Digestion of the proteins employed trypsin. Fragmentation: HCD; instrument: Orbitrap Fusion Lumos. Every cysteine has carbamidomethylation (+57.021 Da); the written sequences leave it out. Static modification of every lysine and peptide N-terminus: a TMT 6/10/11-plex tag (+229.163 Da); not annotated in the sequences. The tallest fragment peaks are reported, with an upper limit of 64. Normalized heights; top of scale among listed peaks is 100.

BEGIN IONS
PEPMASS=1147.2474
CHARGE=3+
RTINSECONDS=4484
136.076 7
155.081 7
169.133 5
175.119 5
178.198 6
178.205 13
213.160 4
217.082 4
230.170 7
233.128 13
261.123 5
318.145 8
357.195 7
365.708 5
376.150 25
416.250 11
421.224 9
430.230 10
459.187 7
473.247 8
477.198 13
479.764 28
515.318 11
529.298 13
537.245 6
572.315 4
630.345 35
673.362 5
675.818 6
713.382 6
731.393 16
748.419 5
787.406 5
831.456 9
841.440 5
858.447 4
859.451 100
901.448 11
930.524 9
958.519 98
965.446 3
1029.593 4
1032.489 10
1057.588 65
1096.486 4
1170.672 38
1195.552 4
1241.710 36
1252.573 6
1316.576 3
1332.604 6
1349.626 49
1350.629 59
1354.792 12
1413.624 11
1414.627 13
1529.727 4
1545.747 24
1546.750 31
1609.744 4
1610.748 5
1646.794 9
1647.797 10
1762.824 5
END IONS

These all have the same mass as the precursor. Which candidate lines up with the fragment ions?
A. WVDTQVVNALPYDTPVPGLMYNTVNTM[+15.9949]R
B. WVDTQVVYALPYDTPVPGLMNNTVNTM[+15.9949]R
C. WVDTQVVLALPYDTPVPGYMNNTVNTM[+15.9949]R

C; WVDTQVVLALPYDTPVPGYMNNTVNTM[+15.9949]R. Matched b and y ions per candidate: 9 for A, 11 for B and 17 for C.

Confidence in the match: secure
Fragment ions: 136.076 [immonium Y]; 155.081 [internal PG]; 175.119 [y1]; 213.160 [internal VL]; 217.082 [internal DT]; 230.170 [intact tag]; 233.128 [internal PY-28]; 261.123 [internal PY]; 318.145 [internal PGY]; 376.150 [internal PYD]; 416.250 [b1]; 473.247 [y4-64]; 477.198 [internal PYDT]; 515.318 [b2]; 537.245 [y4]; 572.315 [y5-64]; 630.345 [b3]; 673.362 [y6-64]; 713.382 [b4-18]; 731.393 [b4]; 787.406 [y7-64]; 831.456 [a5]; 841.440 [b5-18]; 859.451 [b5]; 901.448 [y8-64]; 930.524 [a6]; 958.519 [b6]; 965.446 [y8]; 1029.593 [a7]; 1032.489 [y9-64]; 1057.588 [b7]; 1096.486 [y9]; 1170.672 [b8]; 1195.552 [y10-64]; 1241.710 [b9]; 1252.573 [y11-64]; 1316.576 [y11]; 1349.626 [y12-64]; 1350.629 [y12-64 13C]; 1354.792 [b10]; 1413.624 [y12]; 1414.627 [y12 13C]; 1545.747 [y14-64]; 1546.750 [y14-64 13C]; 1609.744 [y14]; 1610.748 [y14 13C]; 1646.794 [y15-64]; 1647.797 [y15-64 13C]